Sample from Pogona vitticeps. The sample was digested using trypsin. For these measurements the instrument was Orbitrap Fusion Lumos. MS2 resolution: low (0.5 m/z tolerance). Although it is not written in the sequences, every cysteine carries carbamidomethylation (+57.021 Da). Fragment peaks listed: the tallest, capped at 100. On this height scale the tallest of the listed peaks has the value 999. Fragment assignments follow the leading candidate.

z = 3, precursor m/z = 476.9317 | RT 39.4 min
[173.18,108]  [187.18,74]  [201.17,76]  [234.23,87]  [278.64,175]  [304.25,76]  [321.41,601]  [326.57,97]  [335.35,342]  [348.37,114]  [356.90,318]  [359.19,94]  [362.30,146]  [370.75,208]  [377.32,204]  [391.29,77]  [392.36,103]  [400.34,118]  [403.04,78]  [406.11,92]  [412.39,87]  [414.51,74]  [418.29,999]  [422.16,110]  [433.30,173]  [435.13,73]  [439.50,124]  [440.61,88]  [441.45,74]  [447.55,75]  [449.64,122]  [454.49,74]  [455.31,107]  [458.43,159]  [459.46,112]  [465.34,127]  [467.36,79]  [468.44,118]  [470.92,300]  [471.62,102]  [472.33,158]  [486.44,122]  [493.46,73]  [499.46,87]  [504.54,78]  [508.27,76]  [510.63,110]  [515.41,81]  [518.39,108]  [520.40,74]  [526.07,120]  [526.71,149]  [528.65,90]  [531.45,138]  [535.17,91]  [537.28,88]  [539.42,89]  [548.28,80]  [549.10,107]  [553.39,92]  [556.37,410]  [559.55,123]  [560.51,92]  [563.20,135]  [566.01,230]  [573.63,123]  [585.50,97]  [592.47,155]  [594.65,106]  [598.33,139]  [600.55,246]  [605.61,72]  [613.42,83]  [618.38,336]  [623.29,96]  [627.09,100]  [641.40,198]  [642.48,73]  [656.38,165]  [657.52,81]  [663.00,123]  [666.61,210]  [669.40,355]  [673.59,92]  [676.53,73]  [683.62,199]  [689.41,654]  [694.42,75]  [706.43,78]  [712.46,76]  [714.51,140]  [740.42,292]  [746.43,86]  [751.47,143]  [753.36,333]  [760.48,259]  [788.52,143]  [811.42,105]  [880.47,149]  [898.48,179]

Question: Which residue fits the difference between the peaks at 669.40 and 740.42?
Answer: The residue matching the gap of 71.02 is alanine (A), residue mass 71.04.

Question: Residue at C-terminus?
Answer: Lysine, written K.

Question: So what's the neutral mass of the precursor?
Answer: Evaluating 3 × (m/z − 1.00728) gives 1427.773 Da.

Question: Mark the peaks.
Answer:
234.23  y2
418.29  y4
531.45  y5
618.38  y6
689.41  y7
760.48  y8
666.61  y13^2+
556.37  b5
278.64  b5^2+
669.40  b6
335.35  b6^2+
740.42  b7
370.75  b7^2+
811.42  b8
898.48  b9
598.33  b12^2+
304.25  y3-NH3
470.92  precursor-H2O^3+

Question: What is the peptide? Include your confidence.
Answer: PSRTNLAASIPSSK
Match confidence: very strong, 99%